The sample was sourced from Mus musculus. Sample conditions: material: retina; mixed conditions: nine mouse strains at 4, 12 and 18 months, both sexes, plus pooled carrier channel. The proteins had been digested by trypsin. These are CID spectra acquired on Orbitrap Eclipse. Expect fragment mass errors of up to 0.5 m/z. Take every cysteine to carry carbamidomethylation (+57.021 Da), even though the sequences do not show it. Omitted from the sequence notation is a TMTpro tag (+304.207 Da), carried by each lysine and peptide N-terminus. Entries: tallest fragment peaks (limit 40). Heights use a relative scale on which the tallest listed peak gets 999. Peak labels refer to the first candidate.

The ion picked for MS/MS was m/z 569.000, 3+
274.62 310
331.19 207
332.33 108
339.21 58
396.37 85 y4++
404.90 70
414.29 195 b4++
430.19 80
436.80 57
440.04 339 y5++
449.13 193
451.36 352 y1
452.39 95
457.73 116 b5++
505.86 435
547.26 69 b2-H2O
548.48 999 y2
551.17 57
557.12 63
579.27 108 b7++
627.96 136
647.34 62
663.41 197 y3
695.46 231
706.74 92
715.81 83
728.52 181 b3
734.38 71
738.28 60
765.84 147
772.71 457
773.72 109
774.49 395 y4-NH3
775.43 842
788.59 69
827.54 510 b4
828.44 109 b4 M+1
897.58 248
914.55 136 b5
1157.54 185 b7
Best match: FIYVSQDPK, 0.99
Modifications: only the fixed ones
Monoisotopic mass: 1703.9744 Da
Explained intensity: 48%
Bonds covered: 6 of 8
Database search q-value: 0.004
Source protein: Trifunctional enzyme subunit beta, mitochondrial (Hadhb, Q99JY0)
Observed mass: 1703.978 Da
Peptide ends: one end was not made by the enzyme